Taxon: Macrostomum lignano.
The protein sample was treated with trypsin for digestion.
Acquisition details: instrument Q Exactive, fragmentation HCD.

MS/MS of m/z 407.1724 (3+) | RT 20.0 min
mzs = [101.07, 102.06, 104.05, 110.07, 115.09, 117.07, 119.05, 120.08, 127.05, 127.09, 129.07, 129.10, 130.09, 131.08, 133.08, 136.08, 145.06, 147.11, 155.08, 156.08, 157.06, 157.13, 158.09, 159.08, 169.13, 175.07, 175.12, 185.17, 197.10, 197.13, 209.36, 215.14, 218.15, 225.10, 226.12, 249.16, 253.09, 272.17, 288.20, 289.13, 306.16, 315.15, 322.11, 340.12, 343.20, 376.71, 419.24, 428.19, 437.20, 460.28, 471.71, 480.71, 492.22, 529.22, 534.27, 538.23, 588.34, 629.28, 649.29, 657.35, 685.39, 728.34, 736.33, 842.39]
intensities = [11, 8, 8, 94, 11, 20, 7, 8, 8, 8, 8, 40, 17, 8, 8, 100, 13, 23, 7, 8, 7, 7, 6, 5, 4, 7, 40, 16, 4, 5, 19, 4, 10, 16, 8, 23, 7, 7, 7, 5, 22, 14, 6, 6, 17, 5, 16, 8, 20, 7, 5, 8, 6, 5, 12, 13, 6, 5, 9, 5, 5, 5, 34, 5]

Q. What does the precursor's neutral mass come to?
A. Neutral mass = 3 × (m/z − 1.00728) = 1218.495 Da.

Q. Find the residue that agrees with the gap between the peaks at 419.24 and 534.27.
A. The spacing comes out at 115.03. That corresponds to aspartate (D), residue mass 115.03.

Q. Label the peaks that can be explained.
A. 175.12 y1 +R; 306.16 y2 +M; 419.24 y3 +I; 534.27 y4 +D; 649.29 y5 +D; 736.33 y6 +S; 437.20 y7++ +H; 480.71 y8++ +S; 538.23 y9++ +D; 145.06 b2 +GS; 158.09 y1-NH3; 289.13 y2-NH3; 428.19 y7-H2O++; 471.71 y8-H2O++; 529.22 y9-H2O++; 127.05 b2-H2O; 117.07 a2; 322.11 DSH-H2O internal; 340.12 DSH internal; 104.05 M immonium; 110.07 H immonium

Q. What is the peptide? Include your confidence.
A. GSDSHSDDIMR [near certain]

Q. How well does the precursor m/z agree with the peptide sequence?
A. m/z calculated: 407.1718. Resulting error: +1.5 ppm.

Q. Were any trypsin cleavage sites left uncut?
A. The peptide contains none.